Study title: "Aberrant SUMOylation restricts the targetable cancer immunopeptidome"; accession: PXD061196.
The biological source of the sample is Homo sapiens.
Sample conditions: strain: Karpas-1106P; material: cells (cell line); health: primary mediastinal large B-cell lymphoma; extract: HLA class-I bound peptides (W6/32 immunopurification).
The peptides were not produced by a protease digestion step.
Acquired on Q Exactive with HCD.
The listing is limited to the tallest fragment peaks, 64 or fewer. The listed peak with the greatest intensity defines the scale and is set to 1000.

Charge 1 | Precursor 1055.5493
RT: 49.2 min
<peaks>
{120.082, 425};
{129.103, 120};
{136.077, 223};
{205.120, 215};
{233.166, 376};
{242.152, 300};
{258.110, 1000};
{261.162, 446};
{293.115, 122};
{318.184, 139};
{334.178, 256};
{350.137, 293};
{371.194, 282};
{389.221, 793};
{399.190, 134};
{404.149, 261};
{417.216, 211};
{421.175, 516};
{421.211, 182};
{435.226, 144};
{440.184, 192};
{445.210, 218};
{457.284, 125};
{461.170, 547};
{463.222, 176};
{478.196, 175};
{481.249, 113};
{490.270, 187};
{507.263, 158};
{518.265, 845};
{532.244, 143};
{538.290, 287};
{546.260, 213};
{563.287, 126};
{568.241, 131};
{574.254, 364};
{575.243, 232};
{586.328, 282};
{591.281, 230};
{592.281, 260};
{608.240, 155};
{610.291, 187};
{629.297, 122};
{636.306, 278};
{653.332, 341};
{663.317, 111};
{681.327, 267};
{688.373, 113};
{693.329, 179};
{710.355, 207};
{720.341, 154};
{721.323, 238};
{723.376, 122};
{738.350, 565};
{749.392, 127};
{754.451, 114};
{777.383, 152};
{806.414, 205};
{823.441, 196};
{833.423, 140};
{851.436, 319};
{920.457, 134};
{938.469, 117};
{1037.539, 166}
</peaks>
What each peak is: y2 = 205.120, y5 = 538.290, b2 = 261.162, b3 = 389.221, b4 = 518.265, b5 = 681.327, b6 = 738.350, b7 = 851.436, b8 = 938.469, y7-H2O = 777.383, b5-H2O = 663.317, b6-H2O = 720.341, b6-NH3 = 721.323, b7-H2O = 833.423, b8-H2O = 920.457, a2 = 233.166, a4 = 490.270, a5 = 653.332, a6 = 710.355, a7 = 823.441, precursor-H2O = 1037.539, internal YGL = 334.178, internal EYG = 350.137, internal LQE = 371.194, internal QEY = 421.175, internal YGLS = 421.211, internal EYGL = 463.222, internal QEYG = 478.196, immonium F = 120.082, immonium Y = 136.077
Interpretation: FLQEYGLSV, 99%
Calculated monoisotopic mass: 1054.5335 Da; Bond coverage: 7 of 8; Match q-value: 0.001; Species: Homo sapiens; Precursor neutral mass: 1054.542 Da